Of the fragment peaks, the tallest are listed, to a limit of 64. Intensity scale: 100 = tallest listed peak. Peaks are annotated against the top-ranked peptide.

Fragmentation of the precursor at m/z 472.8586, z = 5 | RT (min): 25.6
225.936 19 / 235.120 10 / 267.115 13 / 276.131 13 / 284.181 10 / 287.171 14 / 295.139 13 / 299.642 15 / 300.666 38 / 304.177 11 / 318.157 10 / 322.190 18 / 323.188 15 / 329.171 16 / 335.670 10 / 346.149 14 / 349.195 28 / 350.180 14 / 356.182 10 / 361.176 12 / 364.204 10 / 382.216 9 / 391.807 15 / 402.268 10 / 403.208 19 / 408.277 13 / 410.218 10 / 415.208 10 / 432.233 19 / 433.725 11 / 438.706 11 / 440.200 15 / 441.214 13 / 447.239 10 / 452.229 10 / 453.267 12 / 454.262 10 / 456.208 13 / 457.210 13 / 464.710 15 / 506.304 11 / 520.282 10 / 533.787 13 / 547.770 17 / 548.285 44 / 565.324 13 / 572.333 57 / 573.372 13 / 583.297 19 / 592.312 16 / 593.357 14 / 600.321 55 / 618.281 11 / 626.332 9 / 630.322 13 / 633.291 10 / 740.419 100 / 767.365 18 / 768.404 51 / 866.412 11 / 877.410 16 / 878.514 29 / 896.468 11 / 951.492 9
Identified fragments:
740.42 → a(7)+
600.32 → b(5)+
768.40 → b(7)+
300.67 → b(5)++
878.51 → y(8)+
349.20 → b(6)++
403.21 → int. PAPH
583.30 → b(5)-NH3+
432.23 → b(3)+
276.13 → b(2)+
402.27 → y(4)+
415.21 → b(3)-NH3+
382.22 → int. QRP
Matches:
1. FQRPAPAPSQPAPHPEHLAIAK - probable
Elemental formula: C108H166N32O28; Calculated monoisotopic mass: 2359.2549 Da; Mass error: +0.7 ppm; Matched intensity: 36%; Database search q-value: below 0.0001; Source protein: Bactofilin A BacA (bacA, A0A0H3C8L7); Residues: 137-158; Organism: Caulobacter vibrioides; Order not fixed by the main ion series: F1-Q2, P4-A5, P8-H14, P15-L18, A19-K22

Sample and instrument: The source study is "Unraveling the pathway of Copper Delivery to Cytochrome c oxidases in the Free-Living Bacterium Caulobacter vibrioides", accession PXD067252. Organism of origin: Caulobacter vibrioides NA1000. The sample: strain: NA1000; material: whole cells. Protease for the digest: trypsin. Source instrument: timsTOF Pro.